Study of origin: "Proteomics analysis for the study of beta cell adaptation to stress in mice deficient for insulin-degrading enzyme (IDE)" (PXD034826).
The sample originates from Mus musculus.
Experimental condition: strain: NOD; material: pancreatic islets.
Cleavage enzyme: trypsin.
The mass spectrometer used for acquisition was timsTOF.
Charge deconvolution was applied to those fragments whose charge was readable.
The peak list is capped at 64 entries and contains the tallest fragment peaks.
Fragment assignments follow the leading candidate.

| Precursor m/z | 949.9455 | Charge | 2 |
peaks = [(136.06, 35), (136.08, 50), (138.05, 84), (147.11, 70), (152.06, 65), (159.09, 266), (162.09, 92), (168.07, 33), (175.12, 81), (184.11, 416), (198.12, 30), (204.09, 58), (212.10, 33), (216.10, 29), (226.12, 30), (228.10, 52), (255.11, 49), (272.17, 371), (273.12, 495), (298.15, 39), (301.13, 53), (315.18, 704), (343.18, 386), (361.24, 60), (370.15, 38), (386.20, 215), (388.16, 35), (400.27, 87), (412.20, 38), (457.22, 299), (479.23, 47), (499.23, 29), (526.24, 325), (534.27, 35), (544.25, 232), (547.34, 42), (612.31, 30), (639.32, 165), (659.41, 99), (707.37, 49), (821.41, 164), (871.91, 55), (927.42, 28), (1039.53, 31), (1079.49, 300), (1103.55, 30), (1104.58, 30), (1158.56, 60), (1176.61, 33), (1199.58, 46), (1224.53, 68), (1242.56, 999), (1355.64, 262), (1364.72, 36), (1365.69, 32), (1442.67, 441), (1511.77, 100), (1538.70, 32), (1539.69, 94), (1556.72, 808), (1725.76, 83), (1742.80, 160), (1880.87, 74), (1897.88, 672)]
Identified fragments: 1242.56 (y9); 1556.72 (y12); 315.18 (a2); 1442.67 (y11); 343.18 (b2); 272.17 (y2); 526.24 (b4-H2O); 1079.49 (y8); 457.22 (b3); 159.09 (immonium W); 1355.64 (y10); 544.25 (b4); 639.32 (b5-H2O); 821.41 (y6); 1742.80 (y13); 1539.69 (y12-NH3); 400.27 (y3); 1725.76 (y13-NH3); 175.12 (y1); 871.91 (y13++); 301.13 (WN internal); 136.08 (immonium Y); 707.37 (y5); 547.34 (y4); 388.16 (WNS internal); 1538.70 (y12-H2O)
Peptide call: [Carbamidomethyl]-VWNSIYEENC[Carbamidomethyl]FKPR
Chance of being right: 0.85
Modified residues: carbamidomethylation on the N-terminus and carbamidomethylation on C10; Share of listed intensity explained: 66%; Cleavages seen: 12 of 13; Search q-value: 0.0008; Protein: ERO1-like protein beta (Ero1b, Q8R2E9); Location: 198-211; Organism: Mus musculus; Observed mass: 1897.876 Da